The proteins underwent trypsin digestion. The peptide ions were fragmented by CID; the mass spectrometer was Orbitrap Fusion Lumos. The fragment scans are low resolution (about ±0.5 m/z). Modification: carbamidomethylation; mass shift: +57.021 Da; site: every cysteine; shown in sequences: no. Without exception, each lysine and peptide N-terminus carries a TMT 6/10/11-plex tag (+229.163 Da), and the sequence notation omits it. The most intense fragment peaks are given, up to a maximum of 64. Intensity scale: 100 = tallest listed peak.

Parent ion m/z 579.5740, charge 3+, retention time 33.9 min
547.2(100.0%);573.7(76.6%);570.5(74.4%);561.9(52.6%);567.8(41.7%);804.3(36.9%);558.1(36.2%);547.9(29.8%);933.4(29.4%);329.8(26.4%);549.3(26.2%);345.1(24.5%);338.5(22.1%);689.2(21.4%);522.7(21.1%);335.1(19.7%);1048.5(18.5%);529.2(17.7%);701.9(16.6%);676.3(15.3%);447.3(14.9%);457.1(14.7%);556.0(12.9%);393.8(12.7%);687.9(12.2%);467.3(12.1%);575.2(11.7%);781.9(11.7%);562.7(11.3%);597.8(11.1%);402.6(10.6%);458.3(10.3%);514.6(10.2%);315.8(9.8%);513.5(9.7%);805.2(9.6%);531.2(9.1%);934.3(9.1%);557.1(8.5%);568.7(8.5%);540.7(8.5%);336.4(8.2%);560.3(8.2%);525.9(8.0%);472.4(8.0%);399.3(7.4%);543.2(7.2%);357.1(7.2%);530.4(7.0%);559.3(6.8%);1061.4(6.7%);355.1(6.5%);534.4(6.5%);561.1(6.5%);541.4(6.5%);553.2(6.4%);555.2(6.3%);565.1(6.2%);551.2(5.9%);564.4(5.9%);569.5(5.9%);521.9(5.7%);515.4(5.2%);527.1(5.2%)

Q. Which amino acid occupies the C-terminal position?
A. Arginine, R.

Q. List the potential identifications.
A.
1. GCQTQEDCGHCR [99%]

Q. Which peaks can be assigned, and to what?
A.
547.2: a(3)
573.7: precursor-H2O 3+
804.3: y(6)
933.4: b(6)
345.1: y(5) 2+
689.2: y(5)
335.1: y(2)
1048.5: b(7)
529.2: y(4)
701.9: b(10) 2+
676.3: b(4)
447.3: b(2)
467.3: y(7) 2+ or b(6) 2+
575.2: b(3)
781.9: b(11) 2+
402.6: y(6) 2+
805.2: y(6) 13C
531.2: y(8) 2+
934.3: b(6) 13C
530.4: y(4) 13C
1061.4: y(8)

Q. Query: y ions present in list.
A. y2, y4, y5, y6 and y8.

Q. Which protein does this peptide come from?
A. Methyl-CpG binding domain protein 1 (Cfap53, F1M6S6), residues 248 to 259; the same sequence is also encoded elsewhere (other genes: 2).

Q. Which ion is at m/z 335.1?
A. m/z 335.1 is y(2): the last 2 residues (CR), charge 1+.